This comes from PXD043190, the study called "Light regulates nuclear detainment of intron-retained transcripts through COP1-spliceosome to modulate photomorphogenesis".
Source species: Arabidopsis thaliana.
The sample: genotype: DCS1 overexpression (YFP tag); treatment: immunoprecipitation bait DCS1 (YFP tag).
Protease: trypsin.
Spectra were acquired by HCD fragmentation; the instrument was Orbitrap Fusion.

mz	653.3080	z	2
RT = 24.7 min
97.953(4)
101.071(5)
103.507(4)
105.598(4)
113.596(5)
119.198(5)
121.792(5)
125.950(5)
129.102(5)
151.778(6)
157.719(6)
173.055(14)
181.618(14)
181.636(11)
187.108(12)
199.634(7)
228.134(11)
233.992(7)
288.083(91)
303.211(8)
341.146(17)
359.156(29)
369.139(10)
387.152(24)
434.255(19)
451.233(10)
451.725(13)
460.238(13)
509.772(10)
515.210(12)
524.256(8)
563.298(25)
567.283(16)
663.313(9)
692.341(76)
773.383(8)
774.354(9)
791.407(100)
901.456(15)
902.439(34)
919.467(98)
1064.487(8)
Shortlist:
#1 GDDVQVEEMRK: confident, 99%
Modifications: none; Molecular formula: C52H88N16O21S; Calculated mass: 1304.6031 Da; Error: -1.2 ppm; Bond coverage: 8 of 10; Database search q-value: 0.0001; Cleavage: one end was not made by the enzyme; Residues whose order the peaks leave open: G1-D2, R10-K11
Peak assignments:
- y(2), 303.21
- y(3), 434.26
- y(4), 563.30
- y(5), 692.34
- y(6), 791.41
- y(7), 919.47
- y(7)^2+, 460.24
- y(8)^2+, 509.77
- y(9)^2+, 567.28
- b(2), 173.06
- b(3), 288.08
- b(4), 387.15
- b(5), 515.21
- y(1)-18, 129.10
- y(7)-18, 901.46
- y(7)-17, 902.44
- y(7)-18^2+, 451.23
- y(7)-17^2+, 451.73
- b(4)-18, 369.14
- a(4), 359.16
- internal VQ, 228.13
- immonium Q, 101.07